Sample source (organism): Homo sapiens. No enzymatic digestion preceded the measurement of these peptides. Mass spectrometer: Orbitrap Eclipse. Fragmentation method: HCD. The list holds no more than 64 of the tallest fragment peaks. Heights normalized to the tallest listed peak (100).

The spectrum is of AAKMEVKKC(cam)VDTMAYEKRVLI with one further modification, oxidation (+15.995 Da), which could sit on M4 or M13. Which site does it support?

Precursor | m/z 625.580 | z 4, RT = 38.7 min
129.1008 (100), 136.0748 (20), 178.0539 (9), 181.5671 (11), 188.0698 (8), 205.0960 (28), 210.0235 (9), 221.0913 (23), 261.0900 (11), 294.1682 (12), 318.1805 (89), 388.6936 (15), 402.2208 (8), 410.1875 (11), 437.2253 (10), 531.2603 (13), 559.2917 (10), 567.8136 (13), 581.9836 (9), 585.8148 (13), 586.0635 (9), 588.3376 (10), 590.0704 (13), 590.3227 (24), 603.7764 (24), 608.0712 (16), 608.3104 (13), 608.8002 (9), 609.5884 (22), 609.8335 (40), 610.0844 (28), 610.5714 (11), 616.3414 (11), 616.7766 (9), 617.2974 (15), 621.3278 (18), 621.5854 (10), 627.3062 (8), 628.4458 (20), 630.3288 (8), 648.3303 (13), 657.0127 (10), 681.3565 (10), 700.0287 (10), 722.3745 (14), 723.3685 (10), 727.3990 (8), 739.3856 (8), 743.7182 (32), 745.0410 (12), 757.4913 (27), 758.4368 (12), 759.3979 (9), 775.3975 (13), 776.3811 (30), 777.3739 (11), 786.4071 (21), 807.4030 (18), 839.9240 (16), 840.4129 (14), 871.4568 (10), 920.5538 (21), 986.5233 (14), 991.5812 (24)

The site is M13: AAKMEVKKC(cam)VDTM(ox)AYEKRVLI. Putting the modification on M13 matches b5 at 531.2603, b7 at 758.4368 and y13²⁺ at 807.4030; putting it on M4 does not.

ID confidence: 99%
Annotated peaks: 743.7182 [y18³⁺] | 757.4913 [y6] | 991.5812 [y8] | 786.4071 [y19³⁺] | 920.5538 [y7] | 136.0748 [imm. Y] | 628.4458 [y5] | 807.4030 [y13²⁺] | 621.3278 [precursor-NH3⁴⁺] | 531.2603 [b5] | 758.4368 [b7] | 681.3565 [b12²⁺] | 871.4568 [y14²⁺] | 700.0287 [y17³⁺] | 657.0127 [y16³⁺] | 402.2208 [b4] | 630.3288 [b6] | 727.3990 [y12²⁺]